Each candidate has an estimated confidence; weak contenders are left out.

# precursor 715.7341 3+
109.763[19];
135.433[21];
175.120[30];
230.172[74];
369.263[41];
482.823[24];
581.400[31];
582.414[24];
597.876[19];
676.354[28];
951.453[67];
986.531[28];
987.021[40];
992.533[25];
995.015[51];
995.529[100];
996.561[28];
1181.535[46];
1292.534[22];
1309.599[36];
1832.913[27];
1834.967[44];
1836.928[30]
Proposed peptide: (tmtpro)-K(tmtpro)VQTESSTGSVGSNR
Estimated confidence: probable, 90%
Close rivals: -
PTMs: a TMTpro tag on the N-terminus and a TMTpro tag on K1; Precursor mass error: +5.7 ppm; Matched intensity: 31%; Bond coverage: 5 of 14; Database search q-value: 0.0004; Precursor neutral mass: 2144.180 Da; Residues whose order the peaks leave open: T4-E5, S6-N14
Matched peaks: {"y1": 175.120, "b1^2+": 369.263, "b3^2+": 482.823, "b5^2+": 597.876, "y10": 951.453, "y12": 1181.535, "y13": 1309.599}

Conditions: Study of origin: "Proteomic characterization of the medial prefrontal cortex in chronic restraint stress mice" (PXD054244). The sample was prepared from Mus musculus. Recorded for this sample: material: medial prefrontal cortex. Proteins were subjected to digestion with trypsin. The measurements were made on Orbitrap Fusion Lumos.